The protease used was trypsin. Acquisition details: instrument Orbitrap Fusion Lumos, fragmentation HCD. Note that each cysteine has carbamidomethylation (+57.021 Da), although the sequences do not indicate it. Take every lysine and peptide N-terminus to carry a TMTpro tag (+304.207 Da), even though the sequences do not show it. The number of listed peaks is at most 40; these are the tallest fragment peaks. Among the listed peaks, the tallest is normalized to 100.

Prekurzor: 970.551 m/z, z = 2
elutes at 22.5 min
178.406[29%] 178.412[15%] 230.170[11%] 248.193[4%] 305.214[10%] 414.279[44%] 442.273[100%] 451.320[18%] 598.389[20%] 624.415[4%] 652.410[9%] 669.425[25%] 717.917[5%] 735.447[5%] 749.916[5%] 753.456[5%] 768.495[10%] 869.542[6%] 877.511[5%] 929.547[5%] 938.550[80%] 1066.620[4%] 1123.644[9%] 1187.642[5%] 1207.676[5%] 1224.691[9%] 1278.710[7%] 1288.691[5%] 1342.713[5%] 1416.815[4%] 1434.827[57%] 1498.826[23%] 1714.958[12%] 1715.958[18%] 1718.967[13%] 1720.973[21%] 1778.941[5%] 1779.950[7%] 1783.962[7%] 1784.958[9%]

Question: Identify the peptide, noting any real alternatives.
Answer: HPLTGGGM(+15.99)TVAFK (confident, 99%)

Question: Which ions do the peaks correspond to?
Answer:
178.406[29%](?) 178.412[15%](?) 230.170[11%](?) 248.193[4%](?) 305.214[10%](tag ion) 414.279[44%](a1) 442.273[100%](b1) 451.320[18%](y1) 598.389[20%](y2) 624.415[4%](a3) 652.410[9%](b3) 669.425[25%](y3) 717.917[5%](y12-CH4SO^2) 735.447[5%](b4-H2O) 749.916[5%](y12^2) 753.456[5%](b4) 768.495[10%](y4) 869.542[6%](y5) 877.511[5%](?) 929.547[5%](?) 938.550[80%](p-CH4SO^2) 1066.620[4%](y8-CH4SO) 1123.644[9%](y9-CH4SO) 1187.642[5%](y9) 1207.676[5%](b10-CH4SO) 1224.691[9%](y10-CH4SO) 1278.710[7%](b11-CH4SO) 1288.691[5%](y10) 1342.713[5%](b11) 1416.815[4%](?) 1434.827[57%](y12-CH4SO) 1498.826[23%](y12) 1714.958[12%](?) 1715.958[18%](?) 1718.967[13%](?) 1720.973[21%](?) 1778.941[5%](?) 1779.950[7%](?) 1783.962[7%](?) 1784.958[9%](?)

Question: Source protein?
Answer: Squalene monooxygenase (SQLE, Q14534), residues 414 to 426.

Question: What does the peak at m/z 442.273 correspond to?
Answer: The peak at m/z 442.273 comes from b1, that is, the first residue (H), charge 1+.